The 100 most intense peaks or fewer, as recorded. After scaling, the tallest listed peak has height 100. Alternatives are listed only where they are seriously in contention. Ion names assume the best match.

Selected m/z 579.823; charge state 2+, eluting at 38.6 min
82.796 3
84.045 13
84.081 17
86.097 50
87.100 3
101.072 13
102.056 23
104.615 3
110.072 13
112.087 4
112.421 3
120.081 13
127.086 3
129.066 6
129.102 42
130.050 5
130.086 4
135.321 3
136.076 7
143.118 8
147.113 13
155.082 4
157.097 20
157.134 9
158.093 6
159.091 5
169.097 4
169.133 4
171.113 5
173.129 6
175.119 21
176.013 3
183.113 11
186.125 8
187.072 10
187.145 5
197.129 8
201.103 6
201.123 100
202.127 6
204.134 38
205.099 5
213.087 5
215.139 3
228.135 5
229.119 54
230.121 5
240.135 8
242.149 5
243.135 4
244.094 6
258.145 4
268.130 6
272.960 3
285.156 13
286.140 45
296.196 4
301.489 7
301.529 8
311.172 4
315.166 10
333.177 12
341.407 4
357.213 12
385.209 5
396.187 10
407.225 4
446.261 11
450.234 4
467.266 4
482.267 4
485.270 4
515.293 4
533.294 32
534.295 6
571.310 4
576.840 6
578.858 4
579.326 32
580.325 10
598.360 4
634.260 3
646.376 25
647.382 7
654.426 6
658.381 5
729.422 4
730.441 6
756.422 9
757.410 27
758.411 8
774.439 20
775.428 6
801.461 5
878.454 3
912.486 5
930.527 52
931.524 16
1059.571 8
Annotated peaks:
  147.113 y1 +K
  204.134 y2 +G
  333.177 y3 +E
  446.261 y4 +L
  533.294 y5 +S
  646.376 y6 +L
  774.439 y7 +Q
  930.527 y9 +GV
  1059.571 y10 +E
  229.119 b2 +VE
  286.140 b3 +G
  385.209 b4 +V
  129.102 y1-H2O
  130.086 y1-NH3
  186.125 y2-H2O
  315.166 y3-H2O
  756.422 y7-H2O
  757.410 y7-NH3
  268.130 b3-H2O
  201.123 a2
  258.145 a3
  357.213 a4
  571.310 p-NH3(2+)
  157.097 int(GV)
  187.072 int(EG)
  215.139 int(LE-CO)
  228.135 int(VQ)
  242.149 int(QL)
  243.135 int(LE)
  285.156 int(GVQ)
  84.045 immonium E-H2O
  84.081 immonium K-NH3
  86.097 immonium L/I
  101.072 immonium Q
  102.056 immonium E
  87.100 immonium L/I 13C
  202.127 a2 13C
  230.121 b2 13C
  534.295 y5 13C
  647.382 y6 13C
  758.411 y7-NH3 13C
  931.524 y9 13C
Leading candidate: VEGVQLSLEGK - 0.99
Modified residues: none | Bond coverage: 10 of 10 | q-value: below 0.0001 | Protein match: Proteasome subunit beta (prcB, A0ABY6I5F2) | Residues: 122-132 | Taxon: Streptomyces peucetius | Precursor neutral mass: 1157.631 Da

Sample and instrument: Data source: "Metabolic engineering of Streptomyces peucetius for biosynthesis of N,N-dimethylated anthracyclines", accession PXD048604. The sample material stems from Streptomyces peucetius subsp. caesius. Cleavage enzyme: trypsin. Fragmentation was carried out by HCD, with Q Exactive HF as the instrument.